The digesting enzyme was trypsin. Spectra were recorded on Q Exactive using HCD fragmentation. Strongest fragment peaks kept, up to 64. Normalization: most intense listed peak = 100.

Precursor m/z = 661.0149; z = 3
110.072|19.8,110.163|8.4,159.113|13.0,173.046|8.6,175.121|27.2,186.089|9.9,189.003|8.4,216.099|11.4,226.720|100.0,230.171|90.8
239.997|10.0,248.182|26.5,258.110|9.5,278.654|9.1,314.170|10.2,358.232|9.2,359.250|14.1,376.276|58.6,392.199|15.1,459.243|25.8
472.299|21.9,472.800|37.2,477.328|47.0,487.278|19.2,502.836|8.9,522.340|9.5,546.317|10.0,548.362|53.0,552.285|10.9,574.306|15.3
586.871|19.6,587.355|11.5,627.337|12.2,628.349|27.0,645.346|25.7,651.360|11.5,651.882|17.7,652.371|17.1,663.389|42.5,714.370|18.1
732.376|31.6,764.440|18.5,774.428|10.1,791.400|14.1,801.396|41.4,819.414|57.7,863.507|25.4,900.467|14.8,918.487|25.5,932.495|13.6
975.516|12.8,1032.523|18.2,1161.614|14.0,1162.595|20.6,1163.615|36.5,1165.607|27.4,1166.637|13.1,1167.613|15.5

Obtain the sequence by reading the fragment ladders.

The precursor at m/z 661.0149, charge 3+, has a neutral mass of 1980.023 Da.

y fragments, read from the C-terminus, starting with one water and one proton (19.018):
y1 376.276: +357.258 = K(+229.16)
y2 477.328: +101.052 = T
y3 548.362: +71.034 = A
y4 663.389: +115.027 = D
y5 764.440: +101.051 = T
Going from the last y ion to the whole peptide (MH+): 1216.59 = a gap (residues unknown)

Series: b; read from: N-terminus; start: a proton (1.007):
b1 358.232: +357.225 = Q with the terminal +229.16
b2 487.278: +129.046 = E
b3 574.306: +87.028 = S
b4 645.346: +71.040 = A
b5 732.376: +87.030 = S
b6 819.414: +87.038 = S
b7 918.487: +99.073 = V
b8 1032.523: +114.036 = N

Given the precursor mass, the b ion at 1032.523 and the y ion at 764.440 break bonds that are 185.07 apart: a gap that could be A + N, or G + Q

The steps fix [TMT6plex]-QESASSVN[185.07 Da]TDATK[TMT6plex], where a mass stands for residues that they leave open.

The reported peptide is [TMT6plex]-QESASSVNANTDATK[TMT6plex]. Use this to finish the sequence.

185.07 Da is AN, whose residues add up to 185.080.
Its calculated mass is 1980.017 Da, and the precursor gives 1980.023.

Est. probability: 0.90
Ion assignments:
m/z 376.276: y1
m/z 477.328: y2
m/z 548.362: y3
m/z 663.389: y4
m/z 764.440: y5
m/z 358.232: b1
m/z 487.278: b2
m/z 574.306: b3
m/z 645.346: b4
m/z 732.376: b5
m/z 819.414: b6
m/z 918.487: b7
m/z 1032.523: b8
m/z 359.250: y1-17
m/z 932.495: y7-17
m/z 627.337: b4-18
m/z 714.370: b5-18
m/z 801.396: b6-18
m/z 900.467: b7-18
m/z 546.317: a3
m/z 186.089: internal-NA
m/z 216.099: internal-NT
m/z 230.171: intact tag